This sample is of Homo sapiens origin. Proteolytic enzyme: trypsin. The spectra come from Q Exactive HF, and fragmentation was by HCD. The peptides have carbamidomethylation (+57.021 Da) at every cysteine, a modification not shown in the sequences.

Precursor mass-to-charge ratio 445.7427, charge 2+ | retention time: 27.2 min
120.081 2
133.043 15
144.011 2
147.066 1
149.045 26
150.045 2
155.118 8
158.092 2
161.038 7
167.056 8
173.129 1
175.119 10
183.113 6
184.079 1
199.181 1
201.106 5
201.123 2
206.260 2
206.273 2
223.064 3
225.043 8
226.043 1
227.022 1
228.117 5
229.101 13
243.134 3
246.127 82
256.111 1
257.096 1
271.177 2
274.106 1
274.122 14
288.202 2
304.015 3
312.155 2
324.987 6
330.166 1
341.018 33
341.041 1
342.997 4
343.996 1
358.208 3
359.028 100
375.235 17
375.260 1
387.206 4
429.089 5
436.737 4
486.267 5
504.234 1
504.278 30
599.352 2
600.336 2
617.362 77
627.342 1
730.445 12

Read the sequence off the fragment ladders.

The 2+ precursor ion, m/z 445.7427, has neutral mass 889.471 Da.

Series: y; read from: C-terminus; start: water plus a proton (19.018):
y1 175.119: +156.101 = R
y2 288.202: +113.083 = L/I
y3 375.235: +87.033 = S
y4 504.278: +129.043 = E
y5 617.362: +113.084 = L/I
y6 730.445: +113.083 = L/I
MH+ minus the last y ion: 160.03 = C(+57.02)

Reading the b ions from the N-terminus, with a proton (1.007) as the start:
b2 274.122: +273.115 = possibly C(+57.02) + L/I, or S + W (order not shown)
b3 387.206: +113.084 = L/I

We match the spectrum to CLLESLR, calculated mass 889.469 Da. Note that the steps do not separate L from I.

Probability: 99%
Peaks accounted for: a1 = 133.043, y1-17 = 158.092, int SL-28 = 173.129, y1 = 175.119, int SL-18 = 183.113, int SL = 201.123, int LE = 243.134, a2 = 246.127, b2-18 = 256.111, y2-17 = 271.177, b2 = 274.122, y2 = 288.202, int LES-18 = 312.155, int LES = 330.166, y3-17 = 358.208, y3 = 375.235, b3 = 387.206, precursor-18^2 = 436.737, y4-18 = 486.267, y4 = 504.278, y5-18 = 599.352, y5-17 = 600.336, y5 = 617.362, y6 = 730.445